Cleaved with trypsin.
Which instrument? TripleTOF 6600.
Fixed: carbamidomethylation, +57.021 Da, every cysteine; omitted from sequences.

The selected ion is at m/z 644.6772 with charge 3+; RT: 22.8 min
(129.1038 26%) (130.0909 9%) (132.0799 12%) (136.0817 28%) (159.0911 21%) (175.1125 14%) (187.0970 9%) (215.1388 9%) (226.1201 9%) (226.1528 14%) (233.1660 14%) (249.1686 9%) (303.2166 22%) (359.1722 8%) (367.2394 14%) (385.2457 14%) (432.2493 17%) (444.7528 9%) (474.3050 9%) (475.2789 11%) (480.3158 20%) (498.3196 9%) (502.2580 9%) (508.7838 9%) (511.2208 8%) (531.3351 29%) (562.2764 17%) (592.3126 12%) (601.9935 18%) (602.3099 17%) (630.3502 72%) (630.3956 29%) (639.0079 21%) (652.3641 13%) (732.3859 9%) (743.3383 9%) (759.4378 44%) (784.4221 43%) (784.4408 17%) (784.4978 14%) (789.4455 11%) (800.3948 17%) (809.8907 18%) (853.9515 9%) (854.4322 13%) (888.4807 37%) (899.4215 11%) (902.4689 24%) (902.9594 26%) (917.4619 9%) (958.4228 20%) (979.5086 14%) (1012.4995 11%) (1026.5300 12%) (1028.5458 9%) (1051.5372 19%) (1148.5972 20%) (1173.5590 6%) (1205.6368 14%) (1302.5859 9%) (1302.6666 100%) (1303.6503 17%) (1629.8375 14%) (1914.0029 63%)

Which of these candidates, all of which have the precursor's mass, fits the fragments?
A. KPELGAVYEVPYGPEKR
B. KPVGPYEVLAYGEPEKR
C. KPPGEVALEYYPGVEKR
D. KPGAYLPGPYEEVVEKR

(D)

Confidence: confident
Matched peaks:
mz,ion
1302.67,y11+
630.35,b6+
759.44,y6+
888.48,y7+
531.34,y4+
630.40,y5+
902.47,y16++
303.22,y2+
639.01,prec-NH3+++
1148.60,y9+
1051.54,y8+
784.44,b8+
432.25,y3+
1629.84,b15+
226.15,b2+
1205.64,y10+
1026.53,b10-H2O+
226.12,int PGA
853.95,y15++